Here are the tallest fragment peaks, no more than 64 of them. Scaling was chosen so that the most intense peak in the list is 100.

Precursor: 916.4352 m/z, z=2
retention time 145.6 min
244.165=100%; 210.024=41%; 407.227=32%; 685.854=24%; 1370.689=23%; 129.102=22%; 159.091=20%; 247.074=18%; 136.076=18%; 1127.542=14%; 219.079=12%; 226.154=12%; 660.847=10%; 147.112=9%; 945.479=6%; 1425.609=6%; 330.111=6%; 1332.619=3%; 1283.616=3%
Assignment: DMTNPAEKFEYVYPK (prob. 90%)
Mods: none
Chemical formula: C84H122N18O26S
Monoisotopic mass: 1830.8498 Da
Mass error: +3.3 ppm
Backbone bonds with an ion: 6 of 14
Protein: Acetolactate synthase (ilvI, Q88DY8)
Taxon: Pseudomonas putida
Observed mass: 1830.856 Da
Annotation: 147.11 = y1+, 244.17 = y2+, 407.23 = y3+, 945.48 = y7+, 1370.69 = y11+, 685.85 = y11++, 247.07 = b2+, 1425.61 = b12+, 129.10 = y1-H2O+, 226.15 = y2-H2O+, 330.11 = b3-H2O+, 219.08 = a2+, 136.08 = imm Y

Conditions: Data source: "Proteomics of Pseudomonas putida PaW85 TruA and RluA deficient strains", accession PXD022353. Derived from Pseudomonas putida KT2440. Recorded for this sample: strain: PaW85 (KT2440 isogenic); material: whole cells; genotype: truA deletion; medium: M9 glucose + casamino acids; time: mid-log phase. The digestion used trypsin. What were the spectra measured on? LTQ Orbitrap XL.